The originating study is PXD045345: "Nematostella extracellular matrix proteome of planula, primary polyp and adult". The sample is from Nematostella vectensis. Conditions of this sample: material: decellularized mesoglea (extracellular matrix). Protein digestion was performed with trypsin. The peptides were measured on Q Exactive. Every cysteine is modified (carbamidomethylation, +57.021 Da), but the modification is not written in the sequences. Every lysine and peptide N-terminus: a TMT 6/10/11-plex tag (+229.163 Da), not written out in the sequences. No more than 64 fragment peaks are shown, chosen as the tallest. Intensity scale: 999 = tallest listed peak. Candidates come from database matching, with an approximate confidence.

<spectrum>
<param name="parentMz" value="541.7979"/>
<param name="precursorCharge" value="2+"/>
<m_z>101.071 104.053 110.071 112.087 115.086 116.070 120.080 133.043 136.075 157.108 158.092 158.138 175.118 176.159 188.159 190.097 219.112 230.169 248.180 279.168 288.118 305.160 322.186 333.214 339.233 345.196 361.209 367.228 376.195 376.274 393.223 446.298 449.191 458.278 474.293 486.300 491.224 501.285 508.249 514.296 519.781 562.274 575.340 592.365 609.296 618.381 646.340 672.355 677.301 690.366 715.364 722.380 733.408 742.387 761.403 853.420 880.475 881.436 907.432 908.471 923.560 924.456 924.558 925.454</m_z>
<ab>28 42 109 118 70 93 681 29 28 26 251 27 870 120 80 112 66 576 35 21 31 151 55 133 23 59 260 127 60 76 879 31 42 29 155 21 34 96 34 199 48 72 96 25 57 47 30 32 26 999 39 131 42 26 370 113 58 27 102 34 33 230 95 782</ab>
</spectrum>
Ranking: {"MLTDAFR": "99%"}
Modifications: only the fixed ones; Formula: C45[13C]4H80N11[15N]O13S; Calculated monoisotopic mass: 1081.5793 Da; Matched intensity: 67%; Backbone bonds with an ion: 6 of 6; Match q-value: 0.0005; Source protein: EF-hand domain-containing protein (NEMVEDRAFT_v1g99837, A7S0B4); Organism: Nematostella vectensis; Order taken from the database: none
Matched peaks:
690.366 b4
393.223 y3
175.118 y1
120.080 immonium F
230.169 cleaved tag
761.403 b5
361.209 b1
158.092 y1-NH3
474.293 b2
305.160 y2-NH3
333.214 a1
722.380 y6
112.087 immonium R-NH3
575.340 b3
219.112 int(AF)
376.195 y3-NH3
880.475 a6
609.296 y5
322.186 y2
104.053 immonium M
733.408 a5
491.224 y4-NH3
508.249 y4
908.471 b6
672.355 b4-H2O
288.118 int(TDA)
446.298 a2
157.108 y1-H2O